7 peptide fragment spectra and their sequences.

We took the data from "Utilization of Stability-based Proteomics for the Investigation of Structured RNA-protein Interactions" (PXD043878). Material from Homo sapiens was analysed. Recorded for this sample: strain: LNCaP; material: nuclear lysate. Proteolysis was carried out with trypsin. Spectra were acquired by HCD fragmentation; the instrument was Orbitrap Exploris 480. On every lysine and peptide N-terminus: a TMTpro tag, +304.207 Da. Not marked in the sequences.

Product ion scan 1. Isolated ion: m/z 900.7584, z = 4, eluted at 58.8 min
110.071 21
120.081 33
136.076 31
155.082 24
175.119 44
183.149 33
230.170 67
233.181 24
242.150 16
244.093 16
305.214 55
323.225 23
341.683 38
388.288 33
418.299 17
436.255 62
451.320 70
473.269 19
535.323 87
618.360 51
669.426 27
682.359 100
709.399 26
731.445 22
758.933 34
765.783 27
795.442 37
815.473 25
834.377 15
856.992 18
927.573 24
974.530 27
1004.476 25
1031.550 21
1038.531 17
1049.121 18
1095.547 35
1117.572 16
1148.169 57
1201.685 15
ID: MVM(+15.99)IQDGPLPTGADKPLRITGDAFK
Probability correct: 0.90
Peaks accounted for: imm. F 120.08; int. GP 155.08; int. IQ 242.15; int. QD 244.09; tag ion 305.21; b1 436.26; y1 451.32; b2 535.32; b3-CH4SO 618.36; y3 669.43; b3 682.36; b4-CH4SO 731.45; y16+++ 765.78; b4 795.44; y11++ 927.57; b6-CH4SO 974.53; b7-CH4SO 1031.55; b6 1038.53; y14++ 1049.12; b7 1095.55; y16++ 1148.17

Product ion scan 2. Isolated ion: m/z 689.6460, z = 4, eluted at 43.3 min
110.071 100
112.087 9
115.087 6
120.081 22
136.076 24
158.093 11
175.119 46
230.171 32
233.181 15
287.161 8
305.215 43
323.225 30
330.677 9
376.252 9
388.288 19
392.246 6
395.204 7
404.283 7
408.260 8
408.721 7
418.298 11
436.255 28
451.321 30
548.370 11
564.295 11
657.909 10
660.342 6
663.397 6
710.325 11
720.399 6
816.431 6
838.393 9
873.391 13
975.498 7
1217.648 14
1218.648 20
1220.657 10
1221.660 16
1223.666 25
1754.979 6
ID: SMAEDTINAAVKTHNLK
Probability correct: 0.90
Peaks accounted for: imm. H 110.07; tag ion 305.22; b1 392.25; y4++ 408.26; y1 451.32; b5 838.39

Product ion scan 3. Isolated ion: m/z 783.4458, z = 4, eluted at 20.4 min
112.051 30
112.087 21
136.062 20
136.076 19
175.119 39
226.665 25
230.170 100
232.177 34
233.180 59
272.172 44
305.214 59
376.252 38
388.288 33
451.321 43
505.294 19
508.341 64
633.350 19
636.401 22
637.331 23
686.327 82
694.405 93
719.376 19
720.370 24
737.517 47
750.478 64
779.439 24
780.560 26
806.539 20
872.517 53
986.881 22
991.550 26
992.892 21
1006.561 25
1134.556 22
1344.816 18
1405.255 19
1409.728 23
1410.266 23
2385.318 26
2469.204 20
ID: AEGAQNQGKKAEGAQNQGK
Probability correct: 0.90
Peaks accounted for: tag ion 305.21; b1 376.25; y1 451.32; b2 505.29; y2 508.34; b4 633.35; y3 636.40; y7 1006.56

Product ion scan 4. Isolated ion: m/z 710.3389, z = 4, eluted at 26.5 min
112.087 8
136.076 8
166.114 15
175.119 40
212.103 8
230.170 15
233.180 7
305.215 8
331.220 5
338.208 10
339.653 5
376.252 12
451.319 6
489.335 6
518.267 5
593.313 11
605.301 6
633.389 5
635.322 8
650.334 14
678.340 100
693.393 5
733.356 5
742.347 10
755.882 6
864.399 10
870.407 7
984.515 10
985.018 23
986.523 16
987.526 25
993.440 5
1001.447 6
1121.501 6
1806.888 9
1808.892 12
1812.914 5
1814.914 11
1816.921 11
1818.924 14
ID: YRTTSSANNPNLMYQDECDRR
Probability correct: 0.90
Peaks accounted for: imm. R-NH3 112.09; imm. Y 136.08; y2++ 166.11; y1 175.12; tag ion 305.22; y2 331.22; y5++ 339.65; b8++ 593.31; b9++ 650.33; b11++ 755.88

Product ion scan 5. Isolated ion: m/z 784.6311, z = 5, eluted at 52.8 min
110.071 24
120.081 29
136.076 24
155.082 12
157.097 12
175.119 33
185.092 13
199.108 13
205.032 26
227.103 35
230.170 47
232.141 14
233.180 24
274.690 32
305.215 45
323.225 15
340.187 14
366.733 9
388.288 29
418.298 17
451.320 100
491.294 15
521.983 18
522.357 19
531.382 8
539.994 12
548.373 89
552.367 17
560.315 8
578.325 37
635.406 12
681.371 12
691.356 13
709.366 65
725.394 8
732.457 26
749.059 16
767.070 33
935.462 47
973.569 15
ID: WSMPELAEVEENKKM(+15.99)SQPGSPSPK
Probability correct: 0.90
Peaks accounted for: int. PG 155.08; int. SP-CO 157.10; int. SP 185.09; int. PE-CO 199.11; int. PE 227.10; y2++ 274.69; tag ion 305.22; int. PEL 340.19; y4++ 366.73; y1 451.32; b1 491.29; y2 548.37; b2-H2O 560.32; b2 578.33; y3 635.41; a3 681.37; b3-H2O 691.36; b3 709.37; y4 732.46; b5 935.46; y7 973.57

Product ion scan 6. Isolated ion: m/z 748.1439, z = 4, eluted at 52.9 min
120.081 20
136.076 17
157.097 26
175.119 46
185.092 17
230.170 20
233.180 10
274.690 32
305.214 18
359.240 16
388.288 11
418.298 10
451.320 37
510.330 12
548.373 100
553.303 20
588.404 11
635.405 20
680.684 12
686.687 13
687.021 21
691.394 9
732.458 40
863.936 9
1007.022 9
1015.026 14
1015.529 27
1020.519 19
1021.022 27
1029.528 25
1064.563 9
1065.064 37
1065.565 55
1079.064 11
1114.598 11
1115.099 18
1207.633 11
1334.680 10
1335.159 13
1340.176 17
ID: LGLMRDDTIYEDEDVKEAIR
Probability correct: 0.90
Peaks accounted for: imm. Y 136.08; y1 175.12; tag ion 305.21; y3 359.24; b1 418.30; y6++ 510.33; b7++ 553.30; b3 588.40; b12++ 863.94

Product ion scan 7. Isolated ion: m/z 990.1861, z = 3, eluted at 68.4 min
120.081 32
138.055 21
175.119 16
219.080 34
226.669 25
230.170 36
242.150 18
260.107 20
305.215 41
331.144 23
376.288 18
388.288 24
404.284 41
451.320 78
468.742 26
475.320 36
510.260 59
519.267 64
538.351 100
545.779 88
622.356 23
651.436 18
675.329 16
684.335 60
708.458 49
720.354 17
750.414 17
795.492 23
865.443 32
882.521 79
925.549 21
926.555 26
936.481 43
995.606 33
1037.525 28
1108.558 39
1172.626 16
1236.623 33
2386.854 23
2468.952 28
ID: VAM(+15.99)QDATAQMAM(+15.99)LQFISSGLSK
Probability correct: 0.95
Peaks accounted for: imm. F 120.08; int. AM(+15.99) 219.08; int. LQ 242.15; int. QM 260.11; tag ion 305.22; int. AQM 331.14; a1 376.29; b1 404.28; y1 451.32; b2 475.32; y2 538.35; b3 622.36; y3 651.44; y4 708.46; b4 750.41; y5 795.49; b5 865.44; y6 882.52; b6 936.48; y7 995.61; b7 1037.53; b8 1108.56; b9-CH4SO 1172.63; b9 1236.62